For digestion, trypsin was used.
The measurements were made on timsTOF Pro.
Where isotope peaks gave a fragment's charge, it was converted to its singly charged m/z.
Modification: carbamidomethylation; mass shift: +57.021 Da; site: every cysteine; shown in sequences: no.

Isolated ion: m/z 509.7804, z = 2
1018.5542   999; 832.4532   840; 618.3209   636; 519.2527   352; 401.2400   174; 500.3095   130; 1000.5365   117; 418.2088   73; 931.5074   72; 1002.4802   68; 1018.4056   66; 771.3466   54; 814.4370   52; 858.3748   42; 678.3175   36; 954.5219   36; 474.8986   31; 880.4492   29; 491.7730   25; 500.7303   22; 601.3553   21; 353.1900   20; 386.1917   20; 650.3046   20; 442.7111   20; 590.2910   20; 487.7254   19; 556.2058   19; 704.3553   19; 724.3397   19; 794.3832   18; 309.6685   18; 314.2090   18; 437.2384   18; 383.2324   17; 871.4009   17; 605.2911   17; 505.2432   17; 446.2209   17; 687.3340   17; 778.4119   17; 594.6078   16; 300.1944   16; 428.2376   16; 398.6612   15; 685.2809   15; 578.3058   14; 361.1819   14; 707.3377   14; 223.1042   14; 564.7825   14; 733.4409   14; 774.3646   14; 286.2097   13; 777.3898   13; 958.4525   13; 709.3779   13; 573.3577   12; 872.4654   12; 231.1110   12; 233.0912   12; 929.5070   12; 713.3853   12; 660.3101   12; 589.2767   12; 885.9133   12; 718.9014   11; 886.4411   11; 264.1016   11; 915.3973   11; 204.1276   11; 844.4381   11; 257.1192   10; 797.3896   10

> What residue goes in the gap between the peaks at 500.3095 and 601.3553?
Gap of 101.0458 observed, consistent with residue mass 101.0477 for threonine (T).

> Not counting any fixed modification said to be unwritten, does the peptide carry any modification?
Yes, it is modified: hydroxyisobutyrylation on K3.

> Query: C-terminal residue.
Arginine [R].

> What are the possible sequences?
SVK[hydroxyisobutyryl]VTGEGR
Match probability: 0.90

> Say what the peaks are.
y(3) 361.1819
y(4) 418.2088
y(5) 519.2527
y(6) 618.3209
y(6)++ 309.6685
y(7) 832.4532
b(3) 401.2400
b(4) 500.3095
b(5) 601.3553
b(8) 844.4381
y(7)-H2O 814.4370
b(3)-H2O 383.2324
a(5) 573.3577
parent 1018.5542
int. VK[hydroxyisobutyryl] 314.2090